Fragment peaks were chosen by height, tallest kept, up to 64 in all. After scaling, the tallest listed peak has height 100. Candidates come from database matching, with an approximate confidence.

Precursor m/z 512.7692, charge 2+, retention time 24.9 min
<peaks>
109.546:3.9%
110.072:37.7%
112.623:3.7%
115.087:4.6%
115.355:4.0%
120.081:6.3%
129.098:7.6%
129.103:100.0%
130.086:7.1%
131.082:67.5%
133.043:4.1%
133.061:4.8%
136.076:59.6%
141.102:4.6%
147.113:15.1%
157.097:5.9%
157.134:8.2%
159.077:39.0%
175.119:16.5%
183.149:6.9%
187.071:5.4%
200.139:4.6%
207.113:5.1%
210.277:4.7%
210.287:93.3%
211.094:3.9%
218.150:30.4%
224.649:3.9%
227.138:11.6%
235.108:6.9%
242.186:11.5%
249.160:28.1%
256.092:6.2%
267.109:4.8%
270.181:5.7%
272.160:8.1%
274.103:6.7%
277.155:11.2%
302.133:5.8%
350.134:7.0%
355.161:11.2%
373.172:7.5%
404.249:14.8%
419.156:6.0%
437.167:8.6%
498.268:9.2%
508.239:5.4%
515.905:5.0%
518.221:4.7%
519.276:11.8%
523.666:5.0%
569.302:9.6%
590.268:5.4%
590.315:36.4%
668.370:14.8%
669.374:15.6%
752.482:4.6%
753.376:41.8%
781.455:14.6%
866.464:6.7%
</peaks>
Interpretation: SALYADSVAK
Assignment confidence: secure, 99%
Molecular formula: C45H73N11O16
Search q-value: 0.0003
Stretches of unproven order: S1-A2, S7-V8
Annotated peaks:
<peaks>
109.546:3.9% "unassigned"
110.072:37.7% "unassigned"
112.623:3.7% "unassigned"
115.087:4.6% "unassigned"
115.355:4.0% "unassigned"
120.081:6.3% "unassigned"
129.098:7.6% "unassigned"
129.103:100.0% "y1-H2O"
130.086:7.1% "y1-NH3"
131.082:67.5% "a2"
133.043:4.1% "unassigned"
133.061:4.8% "unassigned"
136.076:59.6% "imm(Y)"
141.102:4.6% "unassigned"
147.113:15.1% "y1"
157.097:5.9% "unassigned"
157.134:8.2% "unassigned"
159.077:39.0% "b2"
175.119:16.5% "unassigned"
183.149:6.9% "unassigned"
187.071:5.4% "unassigned"
200.139:4.6% "y2-H2O"
207.113:5.1% "unassigned"
210.277:4.7% "unassigned"
210.287:93.3% "unassigned"
211.094:3.9% "unassigned"
218.150:30.4% "y2"
224.649:3.9% "unassigned"
227.138:11.6% "unassigned"
235.108:6.9% "unassigned"
242.186:11.5% "unassigned"
249.160:28.1% "unassigned"
256.092:6.2% "internal-ADS-H2O"
267.109:4.8% "unassigned"
270.181:5.7% "unassigned"
272.160:8.1% "b3"
274.103:6.7% "internal-ADS"
277.155:11.2% "unassigned"
302.133:5.8% "internal-DSV"
350.134:7.0% "internal-YAD"
355.161:11.2% "unassigned"
373.172:7.5% "internal-ADSV"
404.249:14.8% "y4"
419.156:6.0% "unassigned"
437.167:8.6% "internal-YADS"
498.268:9.2% "unassigned"
508.239:5.4% "unassigned"
515.905:5.0% "unassigned"
518.221:4.7% "unassigned"
519.276:11.8% "y5"
523.666:5.0% "unassigned"
569.302:9.6% "unassigned"
590.268:5.4% "unassigned"
590.315:36.4% "y6"
668.370:14.8% "unassigned"
669.374:15.6% "unassigned"
752.482:4.6% "unassigned"
753.376:41.8% "y7"
781.455:14.6% "unassigned"
866.464:6.7% "y8"
</peaks>
Probably co-isolated: IKIVAPPER (2+), giving 175.119 [y1], 242.186 [b2], 498.268 [y4], 569.302 [y5], 668.370 [y6], 781.455 [y7]

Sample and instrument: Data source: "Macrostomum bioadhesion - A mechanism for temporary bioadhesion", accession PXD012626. Species sampled: Macrostomum lignano. Sample conditions: strain: DV1. The proteins underwent trypsin digestion. For these measurements the instrument was Q Exactive and fragmentation was done by HCD.